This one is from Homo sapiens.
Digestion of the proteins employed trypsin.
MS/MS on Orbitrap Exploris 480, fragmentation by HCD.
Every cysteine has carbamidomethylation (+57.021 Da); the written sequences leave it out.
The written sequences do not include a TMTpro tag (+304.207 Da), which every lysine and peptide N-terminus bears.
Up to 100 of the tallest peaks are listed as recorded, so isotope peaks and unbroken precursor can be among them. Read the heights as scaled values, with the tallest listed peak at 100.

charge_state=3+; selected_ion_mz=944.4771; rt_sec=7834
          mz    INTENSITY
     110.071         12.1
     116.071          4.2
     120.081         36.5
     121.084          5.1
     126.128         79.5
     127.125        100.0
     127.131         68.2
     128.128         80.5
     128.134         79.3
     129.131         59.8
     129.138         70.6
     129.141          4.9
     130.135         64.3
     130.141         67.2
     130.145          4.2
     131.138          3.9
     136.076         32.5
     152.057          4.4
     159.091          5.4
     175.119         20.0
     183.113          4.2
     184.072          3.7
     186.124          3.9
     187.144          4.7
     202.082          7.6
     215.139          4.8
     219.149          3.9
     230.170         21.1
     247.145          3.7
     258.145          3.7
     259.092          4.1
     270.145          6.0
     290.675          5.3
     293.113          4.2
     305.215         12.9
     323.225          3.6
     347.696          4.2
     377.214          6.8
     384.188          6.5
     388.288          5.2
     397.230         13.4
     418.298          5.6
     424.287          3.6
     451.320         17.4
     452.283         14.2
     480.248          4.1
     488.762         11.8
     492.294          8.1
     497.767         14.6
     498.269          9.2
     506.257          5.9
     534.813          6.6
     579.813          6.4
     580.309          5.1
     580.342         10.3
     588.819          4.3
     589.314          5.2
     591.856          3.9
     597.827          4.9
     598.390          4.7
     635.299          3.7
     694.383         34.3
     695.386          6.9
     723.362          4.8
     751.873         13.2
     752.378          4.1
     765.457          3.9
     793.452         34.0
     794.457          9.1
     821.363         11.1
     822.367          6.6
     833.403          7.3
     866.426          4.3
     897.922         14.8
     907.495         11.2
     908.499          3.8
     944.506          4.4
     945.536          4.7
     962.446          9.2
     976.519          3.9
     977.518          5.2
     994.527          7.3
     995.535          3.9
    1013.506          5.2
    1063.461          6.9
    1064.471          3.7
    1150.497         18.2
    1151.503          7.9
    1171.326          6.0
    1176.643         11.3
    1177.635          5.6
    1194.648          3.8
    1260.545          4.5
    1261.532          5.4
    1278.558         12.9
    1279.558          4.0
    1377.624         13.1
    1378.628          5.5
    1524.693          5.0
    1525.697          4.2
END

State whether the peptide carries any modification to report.
No modification to report.

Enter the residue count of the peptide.
It has 22 residues.

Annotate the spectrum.
120.081 -> immonium F; 121.084 -> immonium F M+1; 126.128 -> reporter; 127.125 -> reporter; 127.131 -> reporter; 128.128 -> reporter; 128.134 -> reporter; 129.131 -> reporter; 129.138 -> reporter; 129.141 -> reporter; 130.135 -> reporter; 130.141 -> reporter; 130.145 -> reporter; 131.138 -> reporter; 175.119 -> y1; 184.072 -> int. NS-H2O; 187.144 -> int. TI-CO; 202.082 -> int. NS; 215.139 -> int. TI; 219.149 -> int. FV-CO; 247.145 -> int. FV; 259.092 -> int. EE; 305.215 -> cleaved tag; 377.214 -> y3; 424.287 -> a1; 452.283 -> b1; 506.257 -> y4; 580.342 -> b2; 635.299 -> y5; 694.383 -> b3; 695.386 -> b3 M+1; 765.457 -> a4; 793.452 -> b4; 794.457 -> b4 M+1; 821.363 -> y7; 822.367 -> y7 M+1; 907.495 -> b5; 908.499 -> b5 M+1; 976.519 -> b6-H2O; 994.527 -> b6; 995.535 -> b6 M+1; 1063.461 -> y9; 1064.471 -> y9 M+1; 1150.497 -> y10; 1151.503 -> y10 M+1; 1176.643 -> b8-H2O; 1194.648 -> b8; 1260.545 -> y11-H2O; 1261.532 -> y11-NH3; 1278.558 -> y11; 1279.558 -> y11 M+1; 1377.624 -> y12; 1378.628 -> y12 M+1; 1524.693 -> y13; 1525.697 -> y13 M+1

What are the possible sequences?
FQNVNSVTIFVQSNQGEEETTR
Certainty: high, 99%